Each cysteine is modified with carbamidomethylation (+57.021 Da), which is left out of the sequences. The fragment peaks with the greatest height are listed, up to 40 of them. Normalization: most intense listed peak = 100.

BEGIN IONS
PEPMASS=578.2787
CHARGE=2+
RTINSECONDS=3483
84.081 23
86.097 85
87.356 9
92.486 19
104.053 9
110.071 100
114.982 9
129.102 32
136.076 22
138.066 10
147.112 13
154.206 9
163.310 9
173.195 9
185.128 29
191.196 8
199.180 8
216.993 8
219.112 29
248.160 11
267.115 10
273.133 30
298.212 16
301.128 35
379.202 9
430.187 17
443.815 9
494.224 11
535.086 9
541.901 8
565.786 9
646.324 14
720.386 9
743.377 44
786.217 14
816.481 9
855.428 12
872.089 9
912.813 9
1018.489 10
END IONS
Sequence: HYFTIDMTK 0.99
Theoretical neutral mass: 1154.5430 Da | Precursor error: -0.2 ppm | Intensity explained: 56% | Bonds covered: 6 of 8 | Observed mass: 1154.543 Da | Residues whose order the peaks leave open: F3-I5
Assignments: 84.081 = imm K-NH3; 86.097 = imm L/I; 104.053 = imm M; 110.071 = imm H; 129.102 = y1-H2O; 136.076 = imm Y; 147.112 = y1; 248.160 = y2; 273.133 = a2; 301.128 = b2; 379.202 = y3; 430.187 = b3-H2O; 494.224 = y4; 855.428 = y7; 1018.489 = y8

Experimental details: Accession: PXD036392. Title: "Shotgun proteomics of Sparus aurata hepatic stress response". Sample organism: Sparus aurata. Label-free shotgun proteomics of gilthead seabream liver to characterise the hepatic stress response. Three separate trials (overcrowding, repeated net handling with air exposure, and hypoxia) each compared a control group with a challenged group in triplicate tanks, with two fish sampled per tank. Recorded for this sample: material: liver; trial: hypoxia; time: 48 h. Proteins were subjected to digestion with trypsin. Instrument used: Q Exactive.